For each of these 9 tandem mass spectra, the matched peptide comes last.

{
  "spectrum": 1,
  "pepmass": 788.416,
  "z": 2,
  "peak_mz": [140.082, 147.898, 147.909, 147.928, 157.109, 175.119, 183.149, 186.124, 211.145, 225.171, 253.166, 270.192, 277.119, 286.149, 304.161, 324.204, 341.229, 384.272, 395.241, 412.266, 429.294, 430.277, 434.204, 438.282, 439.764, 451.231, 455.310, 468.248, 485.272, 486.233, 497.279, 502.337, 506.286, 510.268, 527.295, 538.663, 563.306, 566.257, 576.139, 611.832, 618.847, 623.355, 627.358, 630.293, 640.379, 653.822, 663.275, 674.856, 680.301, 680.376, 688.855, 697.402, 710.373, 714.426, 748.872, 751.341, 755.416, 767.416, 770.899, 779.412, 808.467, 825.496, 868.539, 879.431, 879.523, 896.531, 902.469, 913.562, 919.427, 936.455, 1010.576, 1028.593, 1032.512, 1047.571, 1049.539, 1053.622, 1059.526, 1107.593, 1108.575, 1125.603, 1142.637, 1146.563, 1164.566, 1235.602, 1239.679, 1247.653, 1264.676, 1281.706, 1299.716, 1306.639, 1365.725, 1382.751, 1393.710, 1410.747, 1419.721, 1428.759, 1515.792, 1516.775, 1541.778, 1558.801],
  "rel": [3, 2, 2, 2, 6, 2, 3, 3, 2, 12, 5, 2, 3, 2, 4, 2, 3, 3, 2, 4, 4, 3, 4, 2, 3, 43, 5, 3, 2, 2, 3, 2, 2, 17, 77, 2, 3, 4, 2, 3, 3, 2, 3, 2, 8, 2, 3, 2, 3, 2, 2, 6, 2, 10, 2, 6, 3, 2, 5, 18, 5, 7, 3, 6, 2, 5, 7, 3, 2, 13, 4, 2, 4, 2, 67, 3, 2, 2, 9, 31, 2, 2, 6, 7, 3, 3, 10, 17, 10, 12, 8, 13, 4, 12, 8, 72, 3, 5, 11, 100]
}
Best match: RLAADIGKANDREF
Match probability: 0.99
Modified residues: none
Elemental formula: C67H110N22O22
Calculated monoisotopic mass: 1574.8165 Da
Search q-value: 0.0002
Ion assignments: 186.12: internal GK, 253.17: b2-NH3, 270.19: b2, 277.12: y2-H2O, 286.15: internal RE, 324.20: b3-NH3, 341.23: b3, 384.27: a4, 395.24: b4-NH3, 412.27: b4, 434.20: y3-NH3, 439.76: b9-H2O^2, 451.23: y3, 497.28: b10-NH3^2, 510.27: b5-NH3, 527.30: b5, 563.31: b11^2, 566.26: y4, 623.36: b6-NH3, 640.38: b6, 653.82: y12^2, 663.28: y5-NH3, 680.30: y5, 680.38: b7-NH3, 697.40: b7, 751.34: y6, 779.41: precursor-H2O^2, 808.47: b8-NH3, 825.50: b8, 868.54: a9, 879.43: y7, 896.53: b9, 919.43: y8-NH3, 936.46: y8, 1010.58: b10, 1032.51: y9-NH3, 1049.54: y9, 1107.59: b11-H2O, 1108.58: b11-NH3, 1125.60: b11, 1146.56: y10-H2O, 1164.57: y10, 1235.60: y11, 1264.68: b12-NH3, 1281.71: b12, 1306.64: y12, 1382.75: a13, 1393.71: b13-NH3, 1410.75: b13, 1419.72: y13

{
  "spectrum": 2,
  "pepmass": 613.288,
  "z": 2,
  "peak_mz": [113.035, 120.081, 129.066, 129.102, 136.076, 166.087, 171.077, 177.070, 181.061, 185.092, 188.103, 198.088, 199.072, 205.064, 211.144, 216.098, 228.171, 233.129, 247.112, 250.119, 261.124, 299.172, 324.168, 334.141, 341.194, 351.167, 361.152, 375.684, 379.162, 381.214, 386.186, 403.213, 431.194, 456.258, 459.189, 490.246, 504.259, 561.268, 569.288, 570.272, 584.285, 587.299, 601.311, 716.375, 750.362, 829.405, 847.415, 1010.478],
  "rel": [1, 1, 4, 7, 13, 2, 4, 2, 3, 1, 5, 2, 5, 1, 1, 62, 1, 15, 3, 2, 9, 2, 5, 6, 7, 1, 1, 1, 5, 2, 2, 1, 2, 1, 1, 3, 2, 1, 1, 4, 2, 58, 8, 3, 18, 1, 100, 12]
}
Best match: TNYPYPSRPM
Match probability: 0.99
Modified residues: none
Elemental formula: C55H80N14O16S
Calculated monoisotopic mass: 1224.5597 Da
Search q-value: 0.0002
Protein match: ATP synthase F(0) complex subunit B1, mitochondrial (asb-1, Q20053)
Ion assignments: 136.08: imm Y, 185.09: internal PS, 188.10: a2, 198.09: b2-H2O, 199.07: b2-NH3, 216.10: b2, 233.13: internal YP-CO, 247.11: y2, 261.12: internal YP, 341.19: internal PSR, 351.17: a3, 361.15: b3-H2O, 375.68: y6^2, 379.16: b3, 386.19: y3-NH3, 403.21: y3, 459.19: b4-NH3, 490.25: y4, 504.26: internal YPSR, 569.29: y5-H2O, 570.27: y5-NH3, 587.30: y5, 601.31: internal PYPSR, 750.36: y6, 829.41: y7-H2O, 847.42: y7, 1010.48: y8

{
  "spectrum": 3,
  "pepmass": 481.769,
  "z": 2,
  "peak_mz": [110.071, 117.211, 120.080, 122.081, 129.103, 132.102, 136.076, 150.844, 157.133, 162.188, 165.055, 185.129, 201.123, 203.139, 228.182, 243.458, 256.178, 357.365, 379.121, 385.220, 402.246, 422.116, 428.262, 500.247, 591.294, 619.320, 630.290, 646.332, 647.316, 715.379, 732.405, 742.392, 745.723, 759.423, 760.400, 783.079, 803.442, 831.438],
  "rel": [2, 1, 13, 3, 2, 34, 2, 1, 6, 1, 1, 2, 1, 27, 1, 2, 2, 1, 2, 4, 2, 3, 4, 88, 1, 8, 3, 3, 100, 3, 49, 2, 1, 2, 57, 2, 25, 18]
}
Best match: RVEDFLAL
Match probability: 0.99
Modified residues: none
Elemental formula: C44H71N11O13
Calculated monoisotopic mass: 961.5233 Da
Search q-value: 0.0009
Protein match: Probable dimethyladenosine transferase (E02H1.1, Q09522)
Ion assignments: 120.08: imm F, 132.10: y1, 185.13: y2-H2O, 203.14: y2, 228.18: a2, 256.18: b2, 385.22: b3, 500.25: b4, 619.32: a5, 630.29: b5-NH3, 647.32: b5, 732.41: a6, 742.39: b6-H2O, 760.40: b6, 803.44: a7, 831.44: b7

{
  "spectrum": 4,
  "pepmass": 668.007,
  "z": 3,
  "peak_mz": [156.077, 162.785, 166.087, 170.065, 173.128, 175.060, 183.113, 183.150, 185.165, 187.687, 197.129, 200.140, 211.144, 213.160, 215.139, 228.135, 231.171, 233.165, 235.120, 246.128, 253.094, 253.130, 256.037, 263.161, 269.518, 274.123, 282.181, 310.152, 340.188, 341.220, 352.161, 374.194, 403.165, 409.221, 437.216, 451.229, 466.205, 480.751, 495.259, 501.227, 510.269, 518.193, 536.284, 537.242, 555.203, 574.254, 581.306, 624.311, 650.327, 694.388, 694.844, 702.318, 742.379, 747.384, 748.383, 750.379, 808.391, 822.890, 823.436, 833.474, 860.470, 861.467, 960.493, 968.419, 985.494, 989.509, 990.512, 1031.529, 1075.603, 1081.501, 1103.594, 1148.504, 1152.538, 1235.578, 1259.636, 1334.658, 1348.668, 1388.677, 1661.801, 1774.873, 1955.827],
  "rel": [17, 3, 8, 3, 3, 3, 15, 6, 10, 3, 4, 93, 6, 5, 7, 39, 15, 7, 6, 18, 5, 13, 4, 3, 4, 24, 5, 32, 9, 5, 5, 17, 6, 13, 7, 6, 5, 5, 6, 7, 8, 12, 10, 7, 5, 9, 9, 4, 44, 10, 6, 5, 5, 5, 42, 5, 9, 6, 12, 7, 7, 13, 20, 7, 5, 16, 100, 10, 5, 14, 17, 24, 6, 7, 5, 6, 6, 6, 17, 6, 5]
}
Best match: NIIC[Carbamidomethyl]LEDLAHEIATVGPH
Match probability: 0.99
Modified residues: carbamidomethylation on C4
Elemental formula: C87H140N24O28S
Calculated monoisotopic mass: 2000.9990 Da
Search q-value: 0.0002
Protein match: Large ribosomal subunit protein uL30 (rpl-7, O01802)
Ion assignments: 156.08: y1, 200.14: a2, 228.14: b2, 235.12: y2-H2O, 253.13: y2, 310.15: y3, 341.22: b3, 403.17: internal C[Carbamidomethyl]LE, 409.22: y4, 437.22: internal DLAH, 451.23: internal LAHE, 480.75: y9^2, 510.27: y5, 518.19: internal C[Carbamidomethyl]LED, 581.31: y6, 694.39: y7, 694.84: y13^2, 742.38: y14-H2O^2, 823.44: y8, 960.49: y9, 1031.53: y10, 1259.64: y12, 1388.68: y13, 1661.80: y15, 1774.87: y16

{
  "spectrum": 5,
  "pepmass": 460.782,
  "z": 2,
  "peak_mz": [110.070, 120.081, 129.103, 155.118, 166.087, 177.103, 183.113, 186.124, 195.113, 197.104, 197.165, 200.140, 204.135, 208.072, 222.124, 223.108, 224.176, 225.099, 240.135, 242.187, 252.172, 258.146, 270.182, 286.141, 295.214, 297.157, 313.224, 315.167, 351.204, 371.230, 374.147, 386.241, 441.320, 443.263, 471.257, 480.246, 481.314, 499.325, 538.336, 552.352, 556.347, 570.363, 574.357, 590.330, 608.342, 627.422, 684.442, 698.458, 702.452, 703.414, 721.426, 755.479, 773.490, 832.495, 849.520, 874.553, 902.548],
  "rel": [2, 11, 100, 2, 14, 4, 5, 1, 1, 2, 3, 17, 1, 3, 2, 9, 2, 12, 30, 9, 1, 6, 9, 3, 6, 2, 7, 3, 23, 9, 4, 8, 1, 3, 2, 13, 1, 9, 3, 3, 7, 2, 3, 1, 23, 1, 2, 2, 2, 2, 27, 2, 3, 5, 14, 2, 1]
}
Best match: AKLKEKGF
Match probability: 0.99
Modified residues: none
Elemental formula: C43H73N11O11
Calculated monoisotopic mass: 919.5491 Da
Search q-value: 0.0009
Protein match: Electron transfer flavoprotein subunit beta (etfb-1, Q9TXI4)
Ion assignments: 120.08: imm F, 166.09: y1, 183.11: b2-NH3, 186.12: internal KG, 200.14: b2, 223.11: y2, 240.14: internal KE-H2O, 242.19: internal KL, 258.15: internal KE, 295.21: b3-H2O, 297.16: internal EKG-H2O, 313.22: b3, 315.17: internal EKG, 351.20: y3, 371.23: internal LKE, 386.24: internal KEK, 441.32: b4, 443.26: internal KEKG, 480.25: y4, 499.33: internal KLKE, 552.35: b5-H2O, 570.36: b5, 590.33: y5-H2O, 608.34: y5, 698.46: b6, 703.41: y6-H2O, 721.43: y6, 755.48: b7, 832.50: y7-NH3, 849.52: y7

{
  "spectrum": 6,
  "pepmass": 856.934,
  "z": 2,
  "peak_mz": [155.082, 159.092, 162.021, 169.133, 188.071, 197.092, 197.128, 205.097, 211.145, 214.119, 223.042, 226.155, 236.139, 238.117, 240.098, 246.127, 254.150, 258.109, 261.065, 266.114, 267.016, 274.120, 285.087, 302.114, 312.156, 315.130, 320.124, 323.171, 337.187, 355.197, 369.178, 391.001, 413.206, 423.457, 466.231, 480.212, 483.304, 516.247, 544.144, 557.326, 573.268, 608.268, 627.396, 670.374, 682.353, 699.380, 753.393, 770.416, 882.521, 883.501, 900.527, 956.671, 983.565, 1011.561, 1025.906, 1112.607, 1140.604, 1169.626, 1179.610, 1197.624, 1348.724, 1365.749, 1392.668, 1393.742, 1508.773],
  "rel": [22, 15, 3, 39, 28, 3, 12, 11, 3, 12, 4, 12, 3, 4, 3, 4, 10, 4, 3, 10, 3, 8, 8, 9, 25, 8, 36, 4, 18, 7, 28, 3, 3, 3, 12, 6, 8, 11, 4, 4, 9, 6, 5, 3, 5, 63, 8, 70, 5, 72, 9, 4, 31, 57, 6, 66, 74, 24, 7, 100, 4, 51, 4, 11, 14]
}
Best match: VNIRTDAIQEGPVDW
Match probability: 0.99
Modified residues: none
Elemental formula: C75H117N21O25
Calculated monoisotopic mass: 1711.8529 Da
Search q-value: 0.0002
Protein match: Protein FRG1 homolog (frg-1, O18282)
Ion assignments: 155.08: internal GP, 159.09: imm W, 169.13: internal PV-CO, 197.09: b2-NH3, 197.13: internal PV, 205.10: y1, 214.12: b2, 240.10: internal QE-H2O, 254.15: internal GPV, 258.11: internal QE, 302.11: y2-H2O, 312.16: internal PVD, 315.13: internal QEG, 320.12: y2, 369.18: internal GPVD, 483.30: b4, 516.25: y4, 573.27: y5, 682.35: b6-NH3, 699.38: b6, 753.39: b7-NH3, 770.42: b7, 883.50: b8, 983.57: a9, 1011.56: b9, 1112.61: a10, 1140.60: b10, 1169.63: a11, 1179.61: b11-H2O, 1197.62: b11, 1365.75: a13, 1393.74: b13, 1508.77: b14

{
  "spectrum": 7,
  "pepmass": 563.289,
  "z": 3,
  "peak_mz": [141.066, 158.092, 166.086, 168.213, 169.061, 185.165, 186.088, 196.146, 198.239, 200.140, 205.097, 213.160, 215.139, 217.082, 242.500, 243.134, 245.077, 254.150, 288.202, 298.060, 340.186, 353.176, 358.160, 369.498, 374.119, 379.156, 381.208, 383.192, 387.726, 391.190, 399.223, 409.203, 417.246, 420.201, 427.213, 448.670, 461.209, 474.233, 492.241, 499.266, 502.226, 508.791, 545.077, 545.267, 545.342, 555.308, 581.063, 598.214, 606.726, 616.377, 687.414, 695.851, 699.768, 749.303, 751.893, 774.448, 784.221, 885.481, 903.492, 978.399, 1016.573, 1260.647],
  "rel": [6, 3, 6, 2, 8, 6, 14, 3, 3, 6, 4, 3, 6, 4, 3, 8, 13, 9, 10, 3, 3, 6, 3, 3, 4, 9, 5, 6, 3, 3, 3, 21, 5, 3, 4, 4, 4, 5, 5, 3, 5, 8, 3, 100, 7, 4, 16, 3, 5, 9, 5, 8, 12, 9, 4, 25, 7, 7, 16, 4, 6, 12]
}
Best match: ANLEDELESAAKEIR
Match probability: 0.99
Modified residues: none
Elemental formula: C70H118N20O28
Calculated monoisotopic mass: 1686.8424 Da
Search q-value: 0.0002
Protein match: RNA cytidine acetyltransferase (nath-10, O01757)
Ion assignments: 158.09: a2, 169.06: b2-NH3, 186.09: b2, 288.20: y2, 358.16: internal LED, 374.12: internal EDE, 387.73: y7^2, 417.25: y3, 508.79: y9^2, 545.34: y4, 616.38: y5, 687.41: y6, 751.89: y13^2, 774.45: y7, 885.48: y8-H2O, 903.49: y8, 1016.57: y9, 1260.65: y11

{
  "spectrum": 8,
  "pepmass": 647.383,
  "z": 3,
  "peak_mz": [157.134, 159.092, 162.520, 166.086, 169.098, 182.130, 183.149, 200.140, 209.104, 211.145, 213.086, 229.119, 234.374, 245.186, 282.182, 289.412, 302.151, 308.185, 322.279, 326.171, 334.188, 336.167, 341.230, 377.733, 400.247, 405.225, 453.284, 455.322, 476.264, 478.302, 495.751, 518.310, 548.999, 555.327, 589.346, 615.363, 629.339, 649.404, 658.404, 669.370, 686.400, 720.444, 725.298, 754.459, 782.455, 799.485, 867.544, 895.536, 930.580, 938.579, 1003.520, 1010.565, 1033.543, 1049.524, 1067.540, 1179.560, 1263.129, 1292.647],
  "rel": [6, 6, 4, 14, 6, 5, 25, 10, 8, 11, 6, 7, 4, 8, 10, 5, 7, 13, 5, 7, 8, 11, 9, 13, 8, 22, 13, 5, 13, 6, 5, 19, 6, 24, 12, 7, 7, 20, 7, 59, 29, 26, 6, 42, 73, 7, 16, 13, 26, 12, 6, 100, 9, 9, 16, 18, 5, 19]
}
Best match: AIRVDNLLDPIAPVHAIL
Match probability: 0.99
Modified residues: none
Elemental formula: C89H150N24O24
Calculated monoisotopic mass: 1939.1255 Da
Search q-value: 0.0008
Protein match: Guanine nucleotide-binding protein-like 3 homolog (nst-1, Q21086)
Ion assignments: 157.13: a2, 169.10: internal AP, 183.15: internal PI-CO, 209.10: internal HA, 211.15: internal PI, 213.09: internal DP, 229.12: internal LD, 245.19: y2, 282.18: internal PIA, 326.17: internal LDP, 334.19: internal PVH, 341.23: b3, 405.23: internal APVH, 453.28: y4, 478.30: internal PIAPV, 518.31: internal PVHAI, 555.33: b5, 615.36: internal PIAPVH, 649.40: y6, 669.37: b6, 720.44: y7, 754.46: a7, 782.46: b7, 867.54: a8, 895.54: b8, 930.58: y9, 1010.57: b9

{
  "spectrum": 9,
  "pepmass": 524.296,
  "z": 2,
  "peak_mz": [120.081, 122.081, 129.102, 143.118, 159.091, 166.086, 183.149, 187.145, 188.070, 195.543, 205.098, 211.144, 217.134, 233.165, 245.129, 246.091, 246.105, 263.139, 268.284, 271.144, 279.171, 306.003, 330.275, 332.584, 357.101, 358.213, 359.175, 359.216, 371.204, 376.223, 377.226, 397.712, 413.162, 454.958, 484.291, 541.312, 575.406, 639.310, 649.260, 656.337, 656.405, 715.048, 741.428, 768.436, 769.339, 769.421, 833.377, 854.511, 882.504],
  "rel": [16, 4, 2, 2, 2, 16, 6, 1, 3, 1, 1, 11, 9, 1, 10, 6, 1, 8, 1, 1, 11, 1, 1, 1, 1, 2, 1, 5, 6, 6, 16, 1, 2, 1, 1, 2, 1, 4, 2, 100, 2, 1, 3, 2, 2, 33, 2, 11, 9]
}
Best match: RVDIGDILF
Match probability: 0.99
Modified residues: none
Elemental formula: C48H78N12O14
Calculated monoisotopic mass: 1046.5760 Da
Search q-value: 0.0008
Protein match: Large ribosomal subunit protein uL16 (rpl-10L, Q09533)
Ion assignments: 120.08: imm F, 166.09: y1, 279.17: y2, 371.20: b3, 484.29: b4, 541.31: b5, 639.31: b6-NH3, 656.34: b6, 741.43: a7, 769.42: b7, 854.51: a8, 882.50: b8

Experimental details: Source organism: Caenorhabditis elegans. Peptides were produced with chymotrypsin as the protease.